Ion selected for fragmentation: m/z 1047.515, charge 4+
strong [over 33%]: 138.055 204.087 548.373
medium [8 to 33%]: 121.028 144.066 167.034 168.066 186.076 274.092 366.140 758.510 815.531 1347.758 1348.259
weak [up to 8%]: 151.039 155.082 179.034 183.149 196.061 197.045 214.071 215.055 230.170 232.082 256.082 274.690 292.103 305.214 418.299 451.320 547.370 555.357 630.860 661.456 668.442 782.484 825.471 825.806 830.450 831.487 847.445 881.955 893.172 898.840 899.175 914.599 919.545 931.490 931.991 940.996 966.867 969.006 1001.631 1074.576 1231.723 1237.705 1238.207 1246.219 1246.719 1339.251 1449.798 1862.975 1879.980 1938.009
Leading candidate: (+304.21)-LHINHNNLTESVGPLPK(+304.21) carrying about 1696 Da of N-glycan of unsettled composition (90%)
Identified fragments:
mz,ion
451.320,y(1)
548.373,y(2)
274.690,y(2)++
661.456,y(3)
758.510,y(4)
815.531,y(5)
914.599,y(6)
1001.631,y(7)
1231.723,y(9)
418.299,b(1)
555.357,b(2)
668.442,b(3)
782.484,b(4)
919.545,b(5)
630.860,b(8)++
830.450,b(12)-NH3++
138.055,HexNAc fragment
144.066,HexNAc fragment
168.066,HexNAc-2H2O
186.076,HexNAc-H2O
204.087,HexNAc
366.140,HexHexNAc
898.840,Y1+++
1074.576,Y4+++
1246.219,Y0++
1347.758,Y1++
155.082,int GP
305.214,intact tag
899.175,Y1+++ isotope
1246.719,Y0++ isotope
1348.259,Y1++ isotope

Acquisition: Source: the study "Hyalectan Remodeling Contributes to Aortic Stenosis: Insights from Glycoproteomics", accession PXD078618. Species: Homo sapiens. Sample details: material: aortic valve leaflet; extract: guanidine HCl extract, glycopeptide enriched (HILIC-Z); multiplexed groups: control valve, noncalcified and calcified regions of diseased valve, pooled reference. Enzymatic digestion was performed using trypsin. The spectra come from Orbitrap Ascend, and fragmentation was by HCD.